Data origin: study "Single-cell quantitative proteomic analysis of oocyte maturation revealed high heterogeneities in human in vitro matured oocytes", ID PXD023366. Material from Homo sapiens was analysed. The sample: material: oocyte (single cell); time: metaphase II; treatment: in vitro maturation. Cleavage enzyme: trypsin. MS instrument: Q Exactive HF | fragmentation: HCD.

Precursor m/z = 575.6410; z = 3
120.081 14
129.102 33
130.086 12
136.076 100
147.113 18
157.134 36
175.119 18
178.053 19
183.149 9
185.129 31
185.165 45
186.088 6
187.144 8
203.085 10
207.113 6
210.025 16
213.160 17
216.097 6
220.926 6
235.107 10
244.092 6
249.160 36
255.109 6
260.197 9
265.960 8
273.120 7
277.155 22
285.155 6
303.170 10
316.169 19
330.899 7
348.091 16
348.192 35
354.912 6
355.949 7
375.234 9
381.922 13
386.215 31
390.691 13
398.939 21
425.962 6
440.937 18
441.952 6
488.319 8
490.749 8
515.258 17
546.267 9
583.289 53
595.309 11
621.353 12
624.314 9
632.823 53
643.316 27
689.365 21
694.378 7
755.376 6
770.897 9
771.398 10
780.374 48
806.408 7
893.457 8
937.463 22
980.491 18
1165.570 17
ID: LAYLVGQSIHQEPNR
Confidence: 99%
Modifications: none
Molecular formula: C76H121N23O23
Monoisotopic mass: 1723.9006 Da
Precursor error: +0.3 ppm
Explained intensity: 67%
Source protein: Piwi-like protein 3 (PIWIL3, Q7Z3Z3)
Residues: 859-873
Organism: Homo sapiens
Fragment ions:
mz,ion
136.076,imm Y
157.134,a2
175.119,y1
185.129,b2
185.165,LV-CO internal
186.088,GQ internal
207.113,AY-CO internal
213.160,LV internal
216.097,QS internal
235.107,AY internal
249.160,YL-CO internal
255.109,GQS-H2O internal
273.120,GQS internal
277.155,YL internal
285.155,VGQ internal
348.192,b3
386.215,y3
390.691,y6²⁺
490.749,y8²⁺
515.258,y4
546.267,y9-NH3²⁺
583.289,y10²⁺
624.314,y11-NH3²⁺
632.823,y11²⁺
643.316,y5
689.365,y12²⁺
770.897,y13²⁺
771.398,y13²⁺ 13C
780.374,y6
806.408,y14²⁺
893.457,y7
980.491,y8
1165.570,y10